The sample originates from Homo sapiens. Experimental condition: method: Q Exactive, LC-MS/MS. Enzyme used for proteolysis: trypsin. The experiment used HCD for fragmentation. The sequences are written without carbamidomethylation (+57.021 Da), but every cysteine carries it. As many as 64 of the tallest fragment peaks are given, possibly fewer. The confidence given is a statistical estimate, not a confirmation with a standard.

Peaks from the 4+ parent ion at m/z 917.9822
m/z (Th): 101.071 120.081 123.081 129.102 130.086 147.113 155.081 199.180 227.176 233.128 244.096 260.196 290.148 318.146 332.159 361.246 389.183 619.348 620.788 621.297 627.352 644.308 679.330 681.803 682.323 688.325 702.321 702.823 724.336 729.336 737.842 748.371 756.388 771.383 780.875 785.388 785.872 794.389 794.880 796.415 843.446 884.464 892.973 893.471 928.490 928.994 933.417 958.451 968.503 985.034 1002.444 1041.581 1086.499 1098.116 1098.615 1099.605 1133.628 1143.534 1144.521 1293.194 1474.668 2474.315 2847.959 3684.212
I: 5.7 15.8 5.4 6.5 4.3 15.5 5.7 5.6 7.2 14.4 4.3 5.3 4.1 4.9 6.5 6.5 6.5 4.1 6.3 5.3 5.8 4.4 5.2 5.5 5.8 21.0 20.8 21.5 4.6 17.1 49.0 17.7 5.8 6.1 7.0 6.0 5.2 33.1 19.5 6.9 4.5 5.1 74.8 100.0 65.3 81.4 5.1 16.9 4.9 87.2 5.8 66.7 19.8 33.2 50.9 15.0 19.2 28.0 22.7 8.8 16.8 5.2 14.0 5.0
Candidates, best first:
- IDRIEESDQGPYAIILAPTRELAQQIEEETIK [confident]
Modified residues: none
Formula: C160H262N42O56
Precursor error: +1.4 ppm
Matched intensity: 81%
Backbone bonds with an ion: 16 of 31
From protein: Probable ATP-dependent RNA helicase DDX23 (DDX23, Q9BUQ8)
Protein positions: 459-490
Organism: Homo sapiens
Neutral mass: 3667.900 Da
Order not shown by the fragments: I1-E5, S7-D8, P18-I26
Interpreted peaks: {"imm. Q": 101.071, "y1-18": 129.102, "y1-17": 130.086, "y1": 147.113, "internal-GP": 155.081, "internal-II-28": 199.180, "internal-II": 227.176, "y2": 260.196, "internal-GPY": 318.146, "internal-PYA": 332.159, "y3": 361.246, "internal-GPYA": 389.183, "b11^2+": 620.788, "b5": 627.352, "b12^2+": 702.321, "b12^2+ M+1": 702.823, "b13-17^2+": 729.336, "b13^2+": 737.842, "y6": 748.371, "b6": 756.388, "b14-18^2+": 785.388, "b14-17^2+": 785.872, "b14^2+": 794.389, "y7-18": 843.446, "y15-17^2+": 884.464, "y15^2+": 892.973, "y15^2+ M+1": 893.471, "y16^2+": 928.490, "y16^2+ M+1": 928.994, "b8": 958.451, "y17^2+": 985.034, "y18^2+": 1041.581, "b9": 1086.499, "y19^2+": 1098.116, "y19^2+ M+1": 1098.615, "y20^2+": 1133.628, "b10": 1143.534, "b13": 1474.668}